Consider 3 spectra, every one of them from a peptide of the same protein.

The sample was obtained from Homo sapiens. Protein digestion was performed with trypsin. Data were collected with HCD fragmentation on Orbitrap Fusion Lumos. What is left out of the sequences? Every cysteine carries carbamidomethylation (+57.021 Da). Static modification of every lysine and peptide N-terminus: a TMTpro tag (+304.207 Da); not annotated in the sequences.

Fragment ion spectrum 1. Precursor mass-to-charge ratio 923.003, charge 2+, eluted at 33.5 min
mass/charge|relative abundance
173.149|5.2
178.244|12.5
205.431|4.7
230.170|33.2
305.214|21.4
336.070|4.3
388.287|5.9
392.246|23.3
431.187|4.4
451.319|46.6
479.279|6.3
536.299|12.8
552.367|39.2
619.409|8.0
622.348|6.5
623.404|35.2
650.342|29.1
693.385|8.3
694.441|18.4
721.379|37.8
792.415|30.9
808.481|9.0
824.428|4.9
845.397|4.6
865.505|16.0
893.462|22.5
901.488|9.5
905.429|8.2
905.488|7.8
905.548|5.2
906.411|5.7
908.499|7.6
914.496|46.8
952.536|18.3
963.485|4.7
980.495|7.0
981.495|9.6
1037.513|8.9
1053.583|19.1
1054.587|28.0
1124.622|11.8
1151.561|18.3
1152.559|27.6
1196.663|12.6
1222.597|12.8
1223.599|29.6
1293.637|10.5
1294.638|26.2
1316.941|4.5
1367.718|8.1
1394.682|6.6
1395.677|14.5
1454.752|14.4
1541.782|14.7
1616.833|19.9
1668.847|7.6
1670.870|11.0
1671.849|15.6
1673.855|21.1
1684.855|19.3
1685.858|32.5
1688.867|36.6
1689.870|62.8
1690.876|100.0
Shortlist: {"SSGNAATSGNAATK": "99%"}
Marked peaks: 451.319: y1; 552.367: y2; 623.404: y3; 694.441: y4; 808.481: y5; 865.505: y6; 952.536: y7; 1053.583: y8; 1124.622: y9; 392.246: b1; 479.279: b2; 536.299: b3; 650.342: b4; 721.379: b5; 792.415: b6; 893.462: b7; 980.495: b8; 1037.513: b9; 1151.561: b10; 1222.597: b11; 1293.637: b12; 1394.682: b13; 622.348: a4; 693.385: a5; 305.214: cleaved tag

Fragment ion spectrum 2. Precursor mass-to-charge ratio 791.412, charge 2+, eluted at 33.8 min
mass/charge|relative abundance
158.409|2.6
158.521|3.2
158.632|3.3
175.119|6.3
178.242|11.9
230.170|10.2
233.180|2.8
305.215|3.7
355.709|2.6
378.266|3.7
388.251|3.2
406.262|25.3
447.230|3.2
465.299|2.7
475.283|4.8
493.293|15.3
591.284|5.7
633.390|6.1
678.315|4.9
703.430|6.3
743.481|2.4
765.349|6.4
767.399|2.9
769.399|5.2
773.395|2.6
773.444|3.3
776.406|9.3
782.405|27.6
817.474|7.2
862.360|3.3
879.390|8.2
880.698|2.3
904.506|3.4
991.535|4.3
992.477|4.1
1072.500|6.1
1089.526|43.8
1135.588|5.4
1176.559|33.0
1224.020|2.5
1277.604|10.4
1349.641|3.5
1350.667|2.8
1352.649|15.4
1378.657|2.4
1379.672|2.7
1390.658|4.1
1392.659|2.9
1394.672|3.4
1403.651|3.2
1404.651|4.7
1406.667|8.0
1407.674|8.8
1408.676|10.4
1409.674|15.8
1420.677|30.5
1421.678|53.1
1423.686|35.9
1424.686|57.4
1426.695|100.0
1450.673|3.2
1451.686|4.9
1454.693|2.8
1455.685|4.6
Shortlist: {"TSPLNSSGSSQGR": "99%"}
Marked peaks: 175.119: y1; 447.230: y4; 591.284: y6; 678.315: y7; 765.349: y8; 879.390: y9; 992.477: y10; 1089.526: y11; 1176.559: y12; 406.262: b1; 493.293: b2; 703.430: b4; 817.474: b5; 904.506: b6; 991.535: b7; 1135.588: b9; 862.360: y9-NH3; 1072.500: y11-NH3; 475.283: b2-H2O; 378.266: a1; 465.299: a2; 782.405: prec-H2O++; 305.215: cleaved tag

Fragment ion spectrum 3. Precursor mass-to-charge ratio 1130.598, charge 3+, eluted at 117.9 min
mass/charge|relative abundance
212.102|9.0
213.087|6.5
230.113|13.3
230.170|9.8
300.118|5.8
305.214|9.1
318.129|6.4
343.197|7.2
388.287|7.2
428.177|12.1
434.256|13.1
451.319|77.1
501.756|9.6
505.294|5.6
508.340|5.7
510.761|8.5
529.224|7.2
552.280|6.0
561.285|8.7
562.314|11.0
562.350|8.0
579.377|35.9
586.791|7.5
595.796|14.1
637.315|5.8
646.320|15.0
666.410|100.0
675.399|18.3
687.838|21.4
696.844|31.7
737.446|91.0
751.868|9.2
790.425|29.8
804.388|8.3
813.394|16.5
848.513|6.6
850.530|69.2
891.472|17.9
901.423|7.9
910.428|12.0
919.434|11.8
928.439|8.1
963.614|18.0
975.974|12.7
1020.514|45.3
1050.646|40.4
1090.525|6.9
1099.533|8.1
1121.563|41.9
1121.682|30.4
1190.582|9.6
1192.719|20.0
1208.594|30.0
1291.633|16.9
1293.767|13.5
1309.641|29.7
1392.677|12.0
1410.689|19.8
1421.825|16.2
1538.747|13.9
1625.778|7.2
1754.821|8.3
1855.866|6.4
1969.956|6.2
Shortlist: {"EQLDTETSTTQSETIQTAASLLASQK": "99%"}
Marked peaks: 451.319: y1; 579.377: y2; 666.410: y3; 737.446: y4; 850.530: y5; 963.614: y6; 1050.646: y7; 1121.682: y8; 1192.719: y9; 1293.767: y10; 1421.825: y11; 434.256: b1; 562.314: b2; 675.399: b3; 790.425: b4; 891.472: b5; 1020.514: b6; 1121.563: b7; 1208.594: b8; 1309.641: b9; 1410.689: b10; 1538.747: b11; 1625.778: b12; 1754.821: b13; 1855.866: b14; 562.350: y2-NH3; 1190.582: b8-H2O; 1291.633: b9-H2O; 1392.677: b10-H2O; 212.102: int TQ-H2O; 230.113: int TQ; 300.118: int ETS-H2O; 318.129: int ETS; 343.197: int TIQ; 305.214: cleaved tag

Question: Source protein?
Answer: Poly(A) polymerase alpha (PAPOLA, P51003).

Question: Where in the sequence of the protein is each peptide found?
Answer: TSPLNSSGSSQGR (544-556), SSGNAATSGNAATK (628-641), EQLDTETSTTQSETIQTAASLLASQK (690-715).

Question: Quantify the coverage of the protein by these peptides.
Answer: Coverage 7% (53/745 residues).